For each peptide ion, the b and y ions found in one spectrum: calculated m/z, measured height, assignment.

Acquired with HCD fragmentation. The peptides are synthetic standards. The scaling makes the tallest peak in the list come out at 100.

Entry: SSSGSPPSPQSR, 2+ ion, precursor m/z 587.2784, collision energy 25
175.071 3 b2
262.151 1 y2
319.125 3 b4
384.704 100 y7^2
406.157 19 b5
428.220 4 y8^2
487.262 8 y4
500.246 5 y10^2
503.210 3 b6
543.762 1 y11^2
574.294 2 y5
671.347 14 y6
687.294 3 b8
768.400 80 y7
855.432 6 y8
912.453 7 y9
999.485 4 y10

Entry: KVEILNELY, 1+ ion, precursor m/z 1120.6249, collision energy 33
182.081 5 y1
228.171 9 b2
295.165 5 y2
357.213 34 b3
470.297 68 b4
538.251 2 y4
583.381 89 b5
651.335 4 y5
697.424 33 b6
764.419 10 y6
826.467 100 b7
939.551 80 b8

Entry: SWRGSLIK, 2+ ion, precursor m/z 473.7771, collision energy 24
147.113 62 y1
260.197 12 y2
274.119 2 b2
344.182 4 b6^2
430.220 2 b3
430.261 1 y7^2
517.334 3 y5
574.273 4 b5
673.436 1 y6
687.357 66 b6
800.441 100 b7

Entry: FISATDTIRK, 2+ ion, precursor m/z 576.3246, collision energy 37
147.113 2 y1
261.160 15 b2
303.214 3 y2
348.192 4 b3
367.214 4 y6^2
402.732 2 y7^2
416.298 3 y3
446.248 6 y8^2
502.790 1 y9^2
517.346 20 y4
632.373 10 y5
733.420 19 y6
804.457 15 y7
891.489 100 y8
1004.573 4 y9